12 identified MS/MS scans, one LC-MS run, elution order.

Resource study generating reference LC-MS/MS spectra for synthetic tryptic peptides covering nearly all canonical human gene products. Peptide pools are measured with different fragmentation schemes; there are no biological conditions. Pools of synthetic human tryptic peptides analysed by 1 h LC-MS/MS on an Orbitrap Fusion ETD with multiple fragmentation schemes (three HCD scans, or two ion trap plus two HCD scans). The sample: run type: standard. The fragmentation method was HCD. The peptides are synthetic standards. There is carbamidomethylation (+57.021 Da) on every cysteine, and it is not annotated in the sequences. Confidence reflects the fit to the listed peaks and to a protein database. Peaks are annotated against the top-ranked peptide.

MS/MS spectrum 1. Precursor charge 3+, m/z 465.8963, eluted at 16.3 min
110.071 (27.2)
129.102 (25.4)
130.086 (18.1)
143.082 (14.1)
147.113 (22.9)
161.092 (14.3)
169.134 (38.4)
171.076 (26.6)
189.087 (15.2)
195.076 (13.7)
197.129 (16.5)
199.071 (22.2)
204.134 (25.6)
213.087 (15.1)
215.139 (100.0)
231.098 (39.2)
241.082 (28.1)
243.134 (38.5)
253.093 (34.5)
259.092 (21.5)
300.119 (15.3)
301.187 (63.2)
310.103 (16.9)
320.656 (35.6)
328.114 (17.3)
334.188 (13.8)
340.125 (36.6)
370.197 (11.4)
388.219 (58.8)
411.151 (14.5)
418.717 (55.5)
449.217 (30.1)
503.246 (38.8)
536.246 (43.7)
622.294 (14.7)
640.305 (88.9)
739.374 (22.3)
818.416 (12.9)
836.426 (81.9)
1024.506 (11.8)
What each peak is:
215.139,a2
640.305,y6
836.426,y8
301.187,y3
388.219,y4
418.717,y8²⁺
536.246,internal-PVHDS
231.098,internal-EE-CO
503.246,y5
243.134,b2
169.134,internal-PV-CO
340.125,internal-HDS
320.656,y6²⁺
253.093,internal-HD
449.217,internal-PVHD
241.082,internal-EE-H2O
110.071,imm H
171.076,internal-ST-H2O
204.134,y2
129.102,y1-H2O
147.113,y1
739.374,y7
259.092,internal-EE
130.086,y1-NH3
197.129,internal-PV
300.119,internal-DSP
189.087,internal-ST
622.294,y6-H2O
161.092,internal-ST-CO
334.188,internal-PVH
818.416,y8-H2O
1024.506,y10
Interpretation: IEESTPVHDSPGK, 99%
Residues the ladder does not order: I1-E2, S4-T5

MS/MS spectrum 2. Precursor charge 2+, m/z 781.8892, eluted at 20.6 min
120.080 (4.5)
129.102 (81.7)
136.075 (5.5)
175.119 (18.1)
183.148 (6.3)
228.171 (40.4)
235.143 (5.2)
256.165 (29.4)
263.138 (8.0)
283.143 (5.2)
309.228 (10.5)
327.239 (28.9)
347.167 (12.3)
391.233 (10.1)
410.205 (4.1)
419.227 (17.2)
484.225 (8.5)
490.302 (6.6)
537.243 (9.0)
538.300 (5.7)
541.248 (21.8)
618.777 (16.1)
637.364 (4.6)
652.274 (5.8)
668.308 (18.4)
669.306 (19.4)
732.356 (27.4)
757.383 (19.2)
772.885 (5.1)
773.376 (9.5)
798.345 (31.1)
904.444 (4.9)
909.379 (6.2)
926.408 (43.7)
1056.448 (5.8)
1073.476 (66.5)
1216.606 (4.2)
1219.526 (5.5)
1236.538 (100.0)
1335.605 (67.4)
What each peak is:
1236.538,y10
1335.605,y11
1073.476,y9
926.408,y8
228.171,b2
798.345,y7
327.239,b3
732.356,y12²⁺
541.248,y5
669.306,y6
668.308,y11²⁺
175.119,y1
618.777,y10²⁺
347.167,y3
309.228,b3-H2O
391.233,internal-KVY
773.376,prec-NH3²⁺
537.243,y9²⁺
484.225,y4
263.138,internal-VY
490.302,b4
909.379,y8-NH3
652.274,y6-NH3
1056.448,y9-NH3
538.300,internal-KVYF
136.075,imm Y
235.143,internal-VY-CO
772.885,prec-H2O²⁺
637.364,b5
120.080,imm F
1216.606,b10
410.205,internal-VYF
Interpretation: VKVYFQEQGHGDR, 99%
Residues the ladder does not order: G11-D12

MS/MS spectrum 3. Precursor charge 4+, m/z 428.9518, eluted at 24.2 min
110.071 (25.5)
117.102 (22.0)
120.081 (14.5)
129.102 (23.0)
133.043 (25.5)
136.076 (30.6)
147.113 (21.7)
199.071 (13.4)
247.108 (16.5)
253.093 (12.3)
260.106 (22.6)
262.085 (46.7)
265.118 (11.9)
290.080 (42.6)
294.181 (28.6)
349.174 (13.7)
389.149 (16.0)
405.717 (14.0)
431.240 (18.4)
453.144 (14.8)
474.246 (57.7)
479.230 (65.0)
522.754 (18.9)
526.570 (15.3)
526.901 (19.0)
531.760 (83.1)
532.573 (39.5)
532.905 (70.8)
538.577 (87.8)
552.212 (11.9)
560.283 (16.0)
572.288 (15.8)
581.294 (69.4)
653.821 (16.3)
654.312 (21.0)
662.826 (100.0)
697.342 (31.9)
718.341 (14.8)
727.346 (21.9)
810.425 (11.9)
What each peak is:
662.826,y10²⁺
538.577,y12³⁺
531.760,y8²⁺
581.294,y9²⁺
474.246,y7²⁺
262.085,internal-CE-CO
290.080,internal-CE
697.342,y5
136.076,imm Y
294.181,y2
110.071,imm H
133.043,imm C(cam)
129.102,y1-H2O
260.106,b2
727.346,y11²⁺
147.113,y1
654.312,y10-NH3²⁺
522.754,y8-H2O²⁺
431.240,y3
653.821,y10-H2O²⁺
560.283,y4
389.149,b3
572.288,y9-H2O²⁺
718.341,y11-H2O²⁺
453.144,internal-CEY
120.081,imm F
405.717,y6²⁺
349.174,y5²⁺
253.093,internal-DH
552.212,b4
810.425,y6
Interpretation: VCEYVDHLHEHFK, 99%
Residues the ladder does not order: none

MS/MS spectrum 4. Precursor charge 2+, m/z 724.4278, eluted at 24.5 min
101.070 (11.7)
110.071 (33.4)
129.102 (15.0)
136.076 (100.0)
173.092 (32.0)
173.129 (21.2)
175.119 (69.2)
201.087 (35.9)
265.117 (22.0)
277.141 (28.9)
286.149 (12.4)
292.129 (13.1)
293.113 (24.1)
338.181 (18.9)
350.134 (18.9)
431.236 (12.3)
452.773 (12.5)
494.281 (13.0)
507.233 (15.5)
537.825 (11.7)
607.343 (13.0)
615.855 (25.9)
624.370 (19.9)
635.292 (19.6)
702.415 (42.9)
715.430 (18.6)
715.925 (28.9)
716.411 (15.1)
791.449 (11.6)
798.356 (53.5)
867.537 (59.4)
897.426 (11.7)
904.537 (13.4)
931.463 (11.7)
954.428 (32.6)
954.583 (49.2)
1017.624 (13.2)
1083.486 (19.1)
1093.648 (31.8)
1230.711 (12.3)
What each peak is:
175.119,y1
867.537,y8
954.583,y9
110.071,imm H
1093.648,y10-NH3
715.925,prec-NH3²⁺
615.855,y11-NH3²⁺
173.129,a2
624.370,y11²⁺
338.181,b3
715.430,prec-H2O²⁺
904.537,b8
1017.624,b9
494.281,b4
452.773,b8²⁺
286.149,y2-NH3
1230.711,y11-NH3
431.236,y4
537.825,b10²⁺
101.070,imm Q
791.449,b7
Interpretation: TVHRSPLLLGAQR, 99%
Residues the ladder does not order: T1-V2, P6-L7, A11-Q12

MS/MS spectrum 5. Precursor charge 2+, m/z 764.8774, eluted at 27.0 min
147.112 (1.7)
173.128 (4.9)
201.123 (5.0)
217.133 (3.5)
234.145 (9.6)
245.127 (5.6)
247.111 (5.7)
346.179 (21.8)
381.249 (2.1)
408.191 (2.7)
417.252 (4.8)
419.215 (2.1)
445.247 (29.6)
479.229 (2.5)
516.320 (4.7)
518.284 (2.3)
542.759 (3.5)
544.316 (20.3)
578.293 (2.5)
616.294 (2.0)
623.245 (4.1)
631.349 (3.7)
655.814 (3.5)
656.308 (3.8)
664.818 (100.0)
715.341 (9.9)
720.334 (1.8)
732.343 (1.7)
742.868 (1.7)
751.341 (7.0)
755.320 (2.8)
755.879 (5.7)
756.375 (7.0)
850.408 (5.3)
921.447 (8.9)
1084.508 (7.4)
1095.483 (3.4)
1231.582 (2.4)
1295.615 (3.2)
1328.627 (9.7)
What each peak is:
664.818,y11²⁺
445.247,b4
346.179,internal-TPF
715.341,y12²⁺
1328.627,y11
234.145,y2
921.447,y8
1084.508,y9
751.341,y6
756.375,prec-H2O²⁺ isotope
755.879,prec-H2O²⁺
245.127,internal-PF
850.408,y7
201.123,b2
173.128,a2
417.252,a4
623.245,y5
656.308,y11-NH3²⁺
655.814,y11-H2O²⁺
542.759,y9²⁺
217.133,internal-PF-CO
1295.615,b11
408.191,internal-PFY
578.293,internal-PFYAV
479.229,internal-PFYA
1231.582,y10
616.294,y10²⁺
147.112,y1
Interpretation: VTPFYAVKCNDSK, 99%
Residues the ladder does not order: C9-D11

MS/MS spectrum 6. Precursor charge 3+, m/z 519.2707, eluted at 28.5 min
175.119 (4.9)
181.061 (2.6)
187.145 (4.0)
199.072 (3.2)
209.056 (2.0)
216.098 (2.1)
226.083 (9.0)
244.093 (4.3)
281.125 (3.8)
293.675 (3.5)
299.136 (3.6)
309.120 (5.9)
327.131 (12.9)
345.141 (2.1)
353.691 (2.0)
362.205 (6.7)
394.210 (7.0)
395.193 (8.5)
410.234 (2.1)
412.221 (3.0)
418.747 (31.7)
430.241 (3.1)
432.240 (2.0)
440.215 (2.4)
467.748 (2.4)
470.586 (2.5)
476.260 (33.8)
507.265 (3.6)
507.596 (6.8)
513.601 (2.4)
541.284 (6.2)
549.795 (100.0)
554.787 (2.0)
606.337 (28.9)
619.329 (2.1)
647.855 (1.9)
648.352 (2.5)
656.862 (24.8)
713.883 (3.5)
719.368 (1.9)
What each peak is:
549.795,y9²⁺
476.260,y8²⁺
418.747,y7²⁺
606.337,y10²⁺
656.862,y11²⁺
327.131,b3-H2O
226.083,b2-H2O
362.205,y6²⁺
541.284,y9-NH3²⁺
175.119,y1
244.093,b2
713.883,y12²⁺
293.675,y5²⁺
430.241,y4
648.352,y11-NH3²⁺
467.748,y8-NH3²⁺
513.601,prec-NH3³⁺
440.215,b4-H2O
216.098,a2
410.234,y7-NH3²⁺
345.141,b3
554.787,b9-H2O²⁺
353.691,y6-NH3²⁺
647.855,y11-H2O²⁺
Interpretation: ENTLFDIHRSPAR, 99%
Residues the ladder does not order: S10-A12

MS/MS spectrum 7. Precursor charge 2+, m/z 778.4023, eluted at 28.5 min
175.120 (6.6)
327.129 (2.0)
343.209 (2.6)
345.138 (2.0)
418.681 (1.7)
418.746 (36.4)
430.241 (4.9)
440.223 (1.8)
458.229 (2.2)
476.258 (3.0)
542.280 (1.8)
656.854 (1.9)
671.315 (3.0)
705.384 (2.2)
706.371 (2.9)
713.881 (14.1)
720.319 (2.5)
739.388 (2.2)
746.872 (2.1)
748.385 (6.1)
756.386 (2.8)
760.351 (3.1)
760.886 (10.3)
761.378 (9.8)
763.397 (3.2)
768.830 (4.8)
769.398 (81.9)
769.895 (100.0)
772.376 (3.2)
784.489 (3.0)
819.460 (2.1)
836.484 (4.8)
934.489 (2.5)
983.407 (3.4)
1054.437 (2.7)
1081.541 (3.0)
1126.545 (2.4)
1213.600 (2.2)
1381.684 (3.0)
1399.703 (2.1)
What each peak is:
769.895,prec-NH3²⁺
769.398,prec-H2O²⁺
418.746,y7²⁺
713.881,y12²⁺
175.120,y1
430.241,y4
836.484,y7
1381.684,b12
1081.541,y9-NH3
476.258,y8²⁺
706.371,y6-NH3
343.209,y3
720.319,b6
934.489,y8-NH3
1126.545,b9
458.229,b4
1213.600,b10
705.384,y6-H2O
819.460,y7-NH3
327.129,b3-H2O
345.138,b3
656.854,y11²⁺
Interpretation: ENTLFDIHRSPAR, 99%
Residues the ladder does not order: I7-R9, P11-A12

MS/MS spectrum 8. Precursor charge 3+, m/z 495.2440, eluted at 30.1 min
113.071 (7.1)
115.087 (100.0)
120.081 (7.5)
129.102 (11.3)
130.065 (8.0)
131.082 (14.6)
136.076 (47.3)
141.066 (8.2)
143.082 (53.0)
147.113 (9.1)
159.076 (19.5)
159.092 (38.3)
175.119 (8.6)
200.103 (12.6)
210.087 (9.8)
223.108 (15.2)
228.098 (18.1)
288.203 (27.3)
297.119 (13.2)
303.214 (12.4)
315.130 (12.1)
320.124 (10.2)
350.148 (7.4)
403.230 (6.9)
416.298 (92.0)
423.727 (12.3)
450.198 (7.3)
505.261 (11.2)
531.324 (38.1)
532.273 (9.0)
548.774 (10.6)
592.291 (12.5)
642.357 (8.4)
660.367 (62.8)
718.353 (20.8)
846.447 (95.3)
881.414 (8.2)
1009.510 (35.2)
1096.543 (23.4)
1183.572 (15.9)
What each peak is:
115.087,a2
846.447,y6
416.298,y3
660.367,y5
143.082,b2
136.076,imm Y
159.092,imm W
531.324,y4
1009.510,y7
1096.543,y8
159.076,internal-GT
1183.572,y9
131.082,internal-GT-CO
200.103,b3
592.291,y9²⁺
303.214,y2
423.727,y6²⁺
129.102,y1-H2O
505.261,y7²⁺
548.774,y8²⁺
147.113,y1
642.357,y5-H2O
141.066,internal-GT-H2O
350.148,internal-YW
Interpretation: AAGTSSYWEDLRK, 99%
Residues the ladder does not order: none

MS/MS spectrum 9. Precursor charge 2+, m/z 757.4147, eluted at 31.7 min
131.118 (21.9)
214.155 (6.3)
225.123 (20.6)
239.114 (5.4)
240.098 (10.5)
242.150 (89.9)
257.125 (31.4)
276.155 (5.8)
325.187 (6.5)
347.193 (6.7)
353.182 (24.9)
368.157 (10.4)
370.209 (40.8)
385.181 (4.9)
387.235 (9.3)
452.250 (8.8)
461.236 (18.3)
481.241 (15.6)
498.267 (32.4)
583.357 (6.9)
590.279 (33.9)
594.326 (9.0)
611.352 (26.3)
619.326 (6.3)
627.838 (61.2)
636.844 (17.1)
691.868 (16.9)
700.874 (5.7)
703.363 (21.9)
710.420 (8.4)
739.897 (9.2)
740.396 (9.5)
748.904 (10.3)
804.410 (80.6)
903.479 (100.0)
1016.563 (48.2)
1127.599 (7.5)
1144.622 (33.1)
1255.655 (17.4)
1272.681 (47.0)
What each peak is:
903.479,y8
242.150,b2
804.410,y7
627.838,y11-H2O²⁺
1016.563,y9
1272.681,y11
370.209,b3
590.279,y5
1144.622,y10
498.267,b4
257.125,internal-QQ
611.352,b5
353.182,b3-NH3
703.363,y6
225.123,b2-NH3
461.236,y4
1255.655,y11-NH3
636.844,y11²⁺
691.868,y12-H2O²⁺
481.241,b4-NH3
748.904,prec-NH3²⁺
594.326,b5-NH3
710.420,b6
1127.599,y10-NH3
583.357,a5
347.193,y3
214.155,a2
276.155,y2
700.874,y12²⁺
385.181,internal-QQQ
Interpretation: LQQQIVTIENAEK, 99%
Residues the ladder does not order: E12-K13

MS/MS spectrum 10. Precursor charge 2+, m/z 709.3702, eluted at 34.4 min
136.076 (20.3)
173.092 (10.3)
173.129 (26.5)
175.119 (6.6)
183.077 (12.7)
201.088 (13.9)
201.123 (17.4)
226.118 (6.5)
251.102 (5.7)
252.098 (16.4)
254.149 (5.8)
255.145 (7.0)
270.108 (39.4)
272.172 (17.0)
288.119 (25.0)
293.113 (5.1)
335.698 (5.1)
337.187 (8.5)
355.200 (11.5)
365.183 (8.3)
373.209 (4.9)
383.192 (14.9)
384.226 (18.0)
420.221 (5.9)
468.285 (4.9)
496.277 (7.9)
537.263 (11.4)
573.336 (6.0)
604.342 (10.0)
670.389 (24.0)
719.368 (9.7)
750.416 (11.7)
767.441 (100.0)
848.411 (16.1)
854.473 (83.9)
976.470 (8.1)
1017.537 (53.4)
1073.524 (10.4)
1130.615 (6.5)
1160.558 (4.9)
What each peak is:
767.441,y7
854.473,y8
1017.537,y9
270.108,b3-H2O
173.129,internal-SL-CO
288.119,b3
670.389,y6
136.076,imm Y
384.226,y7²⁺
201.123,internal-SL
272.172,y2
383.192,b4-H2O
201.088,b2
183.077,b2-H2O
750.416,y7-NH3
173.092,a2
496.277,internal-PPSTL
255.145,y2-NH3
175.119,y1
1130.615,y10
573.336,y5
251.102,internal-YS
335.698,y6²⁺
Interpretation: EASLYSPPSTLPR, 99%
Residues the ladder does not order: E1-A2, S9-L11

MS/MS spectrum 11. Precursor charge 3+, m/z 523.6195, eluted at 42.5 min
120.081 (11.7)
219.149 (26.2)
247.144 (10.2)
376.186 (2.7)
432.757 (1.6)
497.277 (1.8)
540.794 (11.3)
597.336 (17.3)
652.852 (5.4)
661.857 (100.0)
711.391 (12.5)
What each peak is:
661.857,y11²⁺
219.149,a2
597.336,y10²⁺
711.391,y12²⁺
120.081,imm F
540.794,y9²⁺
247.144,b2
652.852,y11-H2O²⁺
376.186,b3
497.277,y8²⁺
432.757,y7²⁺
Interpretation: FVELSEAYRVLSR, 99%
Residues the ladder does not order: A7-R13

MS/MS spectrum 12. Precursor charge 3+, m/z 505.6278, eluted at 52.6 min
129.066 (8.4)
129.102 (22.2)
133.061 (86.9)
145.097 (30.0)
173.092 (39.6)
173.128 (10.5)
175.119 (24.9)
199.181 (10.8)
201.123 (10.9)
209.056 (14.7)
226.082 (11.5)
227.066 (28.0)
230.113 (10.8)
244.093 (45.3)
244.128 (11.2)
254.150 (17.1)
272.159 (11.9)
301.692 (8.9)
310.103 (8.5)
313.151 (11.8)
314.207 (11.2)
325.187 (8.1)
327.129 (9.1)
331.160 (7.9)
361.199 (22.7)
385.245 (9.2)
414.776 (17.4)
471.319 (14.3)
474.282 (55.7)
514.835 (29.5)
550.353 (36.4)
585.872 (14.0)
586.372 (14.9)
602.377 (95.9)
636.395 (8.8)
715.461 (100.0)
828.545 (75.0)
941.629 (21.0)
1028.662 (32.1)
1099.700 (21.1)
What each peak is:
715.461,y5
602.377,y4
828.545,y6
474.282,y3
244.093,b2
173.092,internal-TA
550.353,y9²⁺
1028.662,y8
145.097,internal-TA-CO
514.835,y8²⁺
227.066,b2-NH3
175.119,y1
361.199,y2
1099.700,y9
941.629,y7
414.776,y6²⁺
254.150,internal-ASL-H2O
586.372,y10²⁺ isotope
471.319,y7²⁺
585.872,y10²⁺
272.159,internal-ASL
226.082,b2-H2O
244.128,internal-TAA
314.207,internal-SLL
201.123,internal-SL
230.113,internal-QT
173.128,internal-SL-CO
385.245,internal-ASLL
327.129,b3-H2O
301.692,y4²⁺
636.395,y11²⁺
331.160,internal-TAAS
Interpretation: DQTAASLLIKLWR, 99%
Residues the ladder does not order: D1-Q2